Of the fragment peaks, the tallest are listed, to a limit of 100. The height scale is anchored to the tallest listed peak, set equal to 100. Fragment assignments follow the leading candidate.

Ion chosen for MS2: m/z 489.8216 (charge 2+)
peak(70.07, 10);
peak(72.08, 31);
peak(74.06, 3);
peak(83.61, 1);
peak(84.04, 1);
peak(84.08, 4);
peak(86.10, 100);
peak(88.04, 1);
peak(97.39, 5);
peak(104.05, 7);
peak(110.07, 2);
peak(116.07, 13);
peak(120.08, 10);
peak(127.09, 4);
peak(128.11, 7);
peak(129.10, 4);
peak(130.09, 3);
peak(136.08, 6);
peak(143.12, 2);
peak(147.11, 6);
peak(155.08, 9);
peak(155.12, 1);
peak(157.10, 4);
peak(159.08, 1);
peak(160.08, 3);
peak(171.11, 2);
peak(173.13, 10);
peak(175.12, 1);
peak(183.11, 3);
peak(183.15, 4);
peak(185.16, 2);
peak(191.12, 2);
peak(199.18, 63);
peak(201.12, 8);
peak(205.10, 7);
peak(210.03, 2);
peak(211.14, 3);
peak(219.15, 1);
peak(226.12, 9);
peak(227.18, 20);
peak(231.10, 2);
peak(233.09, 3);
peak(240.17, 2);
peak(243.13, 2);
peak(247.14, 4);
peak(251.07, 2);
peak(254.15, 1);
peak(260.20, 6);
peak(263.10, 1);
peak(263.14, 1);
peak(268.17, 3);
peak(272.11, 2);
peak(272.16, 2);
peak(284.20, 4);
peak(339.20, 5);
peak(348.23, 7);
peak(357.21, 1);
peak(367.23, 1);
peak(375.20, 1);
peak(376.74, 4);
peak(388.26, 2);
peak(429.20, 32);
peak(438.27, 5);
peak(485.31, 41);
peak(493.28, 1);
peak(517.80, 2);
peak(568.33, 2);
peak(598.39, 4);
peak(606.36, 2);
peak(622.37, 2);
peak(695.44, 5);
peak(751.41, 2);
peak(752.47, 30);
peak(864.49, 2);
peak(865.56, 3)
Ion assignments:
147.11,y1
260.20,y2
388.26,y3
485.31,y4
598.39,y5
695.44,y6
348.23,y6++
752.47,y7
376.74,y7++
227.18,b2
284.20,b3
129.10,y1-H2O
130.09,y1-NH3
199.18,a2
127.09,int GP-CO
143.12,int LG-CO
155.08,int GP
171.11,int LG
183.15,int PL-CO
211.14,int PL
226.12,int PQ
268.17,int LGP
339.20,int LPQ
70.07,immonium P
84.04,immonium Q-NH3
84.08,immonium K-NH3
86.10,immonium L/I
Top hit: LLGPLPQLK, secure, 99%
Modifications: none
Calculated mass: 977.6274 Da
Precursor mass error: +1.3 ppm
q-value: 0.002
Measured neutral mass: 977.629 Da
Peptide ends: one end was not made by the enzyme

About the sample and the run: The analysed material came from Porites lobata. Enzyme: trypsin. Fragmentation was carried out by HCD, with Q Exactive as the instrument.